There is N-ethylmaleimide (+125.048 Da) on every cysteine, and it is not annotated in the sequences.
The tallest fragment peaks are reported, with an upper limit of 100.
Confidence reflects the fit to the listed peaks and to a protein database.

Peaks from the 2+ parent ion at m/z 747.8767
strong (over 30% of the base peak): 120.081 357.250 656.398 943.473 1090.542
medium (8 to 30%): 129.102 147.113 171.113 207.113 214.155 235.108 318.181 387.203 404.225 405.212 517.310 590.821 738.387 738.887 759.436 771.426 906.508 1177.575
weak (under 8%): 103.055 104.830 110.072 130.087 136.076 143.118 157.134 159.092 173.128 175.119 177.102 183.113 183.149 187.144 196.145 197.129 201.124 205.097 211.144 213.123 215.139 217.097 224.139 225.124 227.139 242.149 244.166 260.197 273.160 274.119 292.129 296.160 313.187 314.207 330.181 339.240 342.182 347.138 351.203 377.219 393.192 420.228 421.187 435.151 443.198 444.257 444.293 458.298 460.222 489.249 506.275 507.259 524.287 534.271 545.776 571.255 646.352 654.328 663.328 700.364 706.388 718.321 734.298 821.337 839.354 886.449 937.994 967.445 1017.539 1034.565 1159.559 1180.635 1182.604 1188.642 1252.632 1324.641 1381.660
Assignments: 120.081 Imm-F | 129.102 y1-H2O+ | 130.087 y1-NH3+ | 143.118 a2+ | 147.113 y1+ | 171.113 b2+ | 177.102 int GF-CO | 183.149 int PL-CO | 205.097 int GF | 207.113 int FS-CO | 211.144 int PL | 217.097 int FS-H2O | 235.108 int FS | 260.197 y2+ | 274.119 int GFS-H2O | 292.129 int GFS | 318.181 b3+ | 339.240 y3-H2O+ | 357.250 y3+ | 377.219 a4+ | 387.203 b4-H2O+ | 405.212 b4+ | 435.151 int FGDD | 458.298 y4+ | 534.271 b5-H2O+ | 545.776 y10++ | 656.398 y6+ | 771.426 y7+ | 839.354 b8+ | 886.449 y8+ | 943.473 y9+ | 1090.542 y10+ | 1159.559 y11-H2O+ | 1177.575 y11+ | 1324.641 y12+ | 1381.660 y13+
Proposed sequence: LGFSFGDDPTTPLK (very high)
Modified residues: none; Error: -0.9 ppm; Bonds covered: 12 of 13; Precursor neutral mass: 1493.739 Da; Stretches of unproven order: P9-T10

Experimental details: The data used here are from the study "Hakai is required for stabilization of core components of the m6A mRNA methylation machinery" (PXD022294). Source organism: Drosophila melanogaster. Experimental condition: strain: S2R+; material: cells; genotype: control knockdown (lacZ dsRNA). Protease: trypsin. How were the spectra acquired? On Q Exactive Plus, using HCD.